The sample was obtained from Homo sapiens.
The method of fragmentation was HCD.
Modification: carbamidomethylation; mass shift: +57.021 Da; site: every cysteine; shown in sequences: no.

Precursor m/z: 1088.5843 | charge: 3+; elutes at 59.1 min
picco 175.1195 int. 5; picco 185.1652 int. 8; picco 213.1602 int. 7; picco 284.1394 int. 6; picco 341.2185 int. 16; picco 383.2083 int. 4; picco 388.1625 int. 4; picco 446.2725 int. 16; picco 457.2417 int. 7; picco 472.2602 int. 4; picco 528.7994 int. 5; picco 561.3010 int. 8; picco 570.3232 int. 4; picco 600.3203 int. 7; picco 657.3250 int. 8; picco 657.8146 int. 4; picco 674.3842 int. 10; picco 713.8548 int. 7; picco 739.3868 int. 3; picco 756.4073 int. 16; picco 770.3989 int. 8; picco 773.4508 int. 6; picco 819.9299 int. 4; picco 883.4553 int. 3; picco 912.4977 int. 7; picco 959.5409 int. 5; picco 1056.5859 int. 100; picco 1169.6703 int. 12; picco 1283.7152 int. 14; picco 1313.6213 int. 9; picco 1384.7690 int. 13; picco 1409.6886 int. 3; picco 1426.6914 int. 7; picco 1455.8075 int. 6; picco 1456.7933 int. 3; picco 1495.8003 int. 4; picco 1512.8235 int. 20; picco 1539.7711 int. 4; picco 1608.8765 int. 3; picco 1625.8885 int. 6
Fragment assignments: 175.1195 is y(1), 446.2725 is y(4), 561.3010 is y(5), 674.3842 is y(6), 773.4508 is y(7), 959.5409 is y(8), 1056.5859 is y(9), 528.7994 is y(9)^2, 1169.6703 is y(10), 1283.7152 is y(11), 1384.7690 is y(12), 1455.8075 is y(13), 1512.8235 is y(14), 1625.8885 is y(15), 213.1602 is b(2), 341.2185 is b(3), 472.2602 is b(4), 600.3203 is b(5), 756.4073 is b(7), 912.4977 is b(9), 1313.6213 is b(13), 1426.6914 is b(14), 1539.7711 is b(15), 1495.8003 is y(14)-NH3, 1608.8765 is y(15)-NH3, 739.3868 is b(7)-NH3, 1409.6886 is b(14)-NH3, 185.1652 is a(2), 284.1394 is internal-PW, 383.2083 is internal-PWV, 388.1625 is internal-QMQ
First choice: LVQMQGVGVDNDGILVLGATNIPWVLDSAIR
How sure: 0.99
Next best: none
Modified residues: none
Mass error: -2.2 ppm
Intensity explained: 88%
Organism: Homo sapiens
Measured neutral mass: 3262.731 Da